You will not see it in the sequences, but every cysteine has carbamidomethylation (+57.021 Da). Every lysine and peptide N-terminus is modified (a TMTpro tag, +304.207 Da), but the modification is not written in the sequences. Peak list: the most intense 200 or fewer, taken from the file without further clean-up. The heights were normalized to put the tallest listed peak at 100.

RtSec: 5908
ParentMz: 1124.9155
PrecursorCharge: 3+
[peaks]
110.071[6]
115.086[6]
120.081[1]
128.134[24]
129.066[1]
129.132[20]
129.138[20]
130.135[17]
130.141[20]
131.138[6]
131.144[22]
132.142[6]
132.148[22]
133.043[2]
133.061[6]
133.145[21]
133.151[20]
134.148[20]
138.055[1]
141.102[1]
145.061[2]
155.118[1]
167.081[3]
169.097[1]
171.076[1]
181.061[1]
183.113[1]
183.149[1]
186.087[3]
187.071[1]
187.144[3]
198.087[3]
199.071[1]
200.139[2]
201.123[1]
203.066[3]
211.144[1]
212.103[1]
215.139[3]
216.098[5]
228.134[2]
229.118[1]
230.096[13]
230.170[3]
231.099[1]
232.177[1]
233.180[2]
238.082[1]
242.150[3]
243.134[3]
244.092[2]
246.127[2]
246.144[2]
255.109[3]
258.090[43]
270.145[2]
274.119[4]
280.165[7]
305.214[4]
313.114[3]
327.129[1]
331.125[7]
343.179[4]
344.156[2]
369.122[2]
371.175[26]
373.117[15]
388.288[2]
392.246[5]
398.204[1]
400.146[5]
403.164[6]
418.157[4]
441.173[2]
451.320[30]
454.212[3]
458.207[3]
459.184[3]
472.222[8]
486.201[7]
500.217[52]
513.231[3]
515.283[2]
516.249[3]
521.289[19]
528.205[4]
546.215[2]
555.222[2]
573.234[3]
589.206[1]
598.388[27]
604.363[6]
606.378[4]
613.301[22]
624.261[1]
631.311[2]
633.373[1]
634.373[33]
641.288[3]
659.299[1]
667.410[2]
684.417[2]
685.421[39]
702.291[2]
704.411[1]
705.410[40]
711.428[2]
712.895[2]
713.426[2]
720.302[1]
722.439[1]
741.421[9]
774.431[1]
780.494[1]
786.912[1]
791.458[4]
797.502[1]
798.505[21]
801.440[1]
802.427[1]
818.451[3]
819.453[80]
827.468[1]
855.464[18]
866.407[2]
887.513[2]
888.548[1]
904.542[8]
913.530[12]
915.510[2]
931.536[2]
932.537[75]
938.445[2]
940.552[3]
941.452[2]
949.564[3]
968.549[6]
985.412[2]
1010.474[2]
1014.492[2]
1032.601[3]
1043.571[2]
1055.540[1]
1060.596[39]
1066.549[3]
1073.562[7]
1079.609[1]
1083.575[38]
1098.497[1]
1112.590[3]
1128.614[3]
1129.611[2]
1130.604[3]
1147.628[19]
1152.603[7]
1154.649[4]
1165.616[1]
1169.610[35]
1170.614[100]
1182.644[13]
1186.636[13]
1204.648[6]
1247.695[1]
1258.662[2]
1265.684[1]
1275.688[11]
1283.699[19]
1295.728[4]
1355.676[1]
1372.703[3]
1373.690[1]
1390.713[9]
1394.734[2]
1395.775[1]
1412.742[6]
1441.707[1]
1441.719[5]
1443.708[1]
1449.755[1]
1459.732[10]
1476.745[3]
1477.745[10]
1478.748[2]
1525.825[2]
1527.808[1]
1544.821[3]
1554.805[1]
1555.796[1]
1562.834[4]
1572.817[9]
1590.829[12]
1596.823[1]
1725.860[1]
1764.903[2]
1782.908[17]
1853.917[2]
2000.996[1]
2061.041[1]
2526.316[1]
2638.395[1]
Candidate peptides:
* SEIANIQSGADSLPCLELPCDLSFK - firm
Mods: only the fixed ones; Chemical formula: C134[13C]14H240N32[15N]4O48S2; Calculated monoisotopic mass: 3371.7238 Da; Precursor mass error: +0.3 ppm; Cleavages seen: 23 of 24; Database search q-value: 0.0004; Taxon: Rattus norvegicus; Order taken from the database: P14-C15
Assigned peaks: 120.081 [imm. F], 128.134 [reporter], 129.066 [internal GA], 129.132 [reporter], 129.138 [reporter], 130.135 [reporter], 130.141 [reporter], 131.138 [reporter], 131.144 [reporter], 132.142 [reporter], 132.148 [reporter], 133.043 [imm. C(cam)], 133.145 [reporter], 133.151 [reporter], 134.148 [reporter], 145.061 [internal SG], 183.113 [internal SL-H2O], 183.149 [internal LP-CO], 186.087 [internal AN], 187.071 [internal AD], 198.087 [internal QS-H2O], 200.139 [internal NI-CO], 201.123 [internal SL], 203.066 [internal DS], 211.144 [internal LP], 215.139 [internal EI-CO], 216.098 [internal QS], 228.134 [internal NI], 229.118 [internal DL], 230.096 [internal PC-CO], 231.099 [internal PC-CO 13C], 242.150 [internal IQ], 243.134 [internal EI], 244.092 [internal GAD], 258.090 [internal PC], 305.214 [whole tag], 331.125 [internal SGAD], 344.156 [internal QSGA], 371.175 [internal LPC], 373.117 [internal PCD], 392.246 [b1], 403.164 [internal CLE], 451.320 [y1], 458.207 [internal SLPC], 486.201 [internal LPCD], 500.217 [internal PCLE], 516.249 [internal CLEL], 521.289 [b2], 573.234 [internal PCDLS], 598.388 [y2], 606.378 [a3], 613.301 [internal PCLEL], 634.373 [b3], 667.410 [y3-H2O], 685.421 [y3], 705.410 [b4], 720.302 [internal PCDLSF], 780.494 [y4-H2O], 791.458 [a5], 798.505 [y4], 801.440 [b5-H2O], 802.427 [b5-NH3], 819.453 [b5], 904.542 [a6], 913.530 [y5], 915.510 [b6-NH3], 932.537 [b6], 1032.601 [a7], 1043.571 [b7-NH3], 1060.596 [b7], 1073.562 [y6], 1130.604 [b8-NH3], 1147.628 [b8], 1152.603 [y7-H2O], 1170.614 [y7], 1186.636 [b9-H2O], 1204.648 [b9], 1247.695 [a10], 1258.662 [b10-NH3], 1265.684 [y8-H2O], 1275.688 [b10], 1283.699 [y8], 1372.703 [b11-H2O], 1390.713 [b11], 1394.734 [y9-H2O], 1412.742 [y9], 1449.755 [a12], 1459.732 [b12-H2O], 1477.745 [b12], 1478.748 [b12 13C], 1525.825 [y10], 1562.834 [a13], 1572.817 [b13-H2O], 1590.829 [b13], 1764.903 [y12-H2O], 1782.908 [y12]

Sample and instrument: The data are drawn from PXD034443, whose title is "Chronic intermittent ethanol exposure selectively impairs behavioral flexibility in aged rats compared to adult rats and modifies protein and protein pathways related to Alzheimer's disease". The sample analysed here came from Rattus norvegicus. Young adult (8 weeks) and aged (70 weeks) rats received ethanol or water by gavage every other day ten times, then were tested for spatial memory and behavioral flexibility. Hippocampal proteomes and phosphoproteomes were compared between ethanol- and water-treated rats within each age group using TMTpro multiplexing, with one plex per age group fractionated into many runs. Recorded for this sample: material: hippocampus; time: aged (70 weeks old at start); tmt mix: ethanol gavage and water gavage rats; fraction: 2. The enzyme used for digestion was trypsin. Acquired on Q Exactive HF.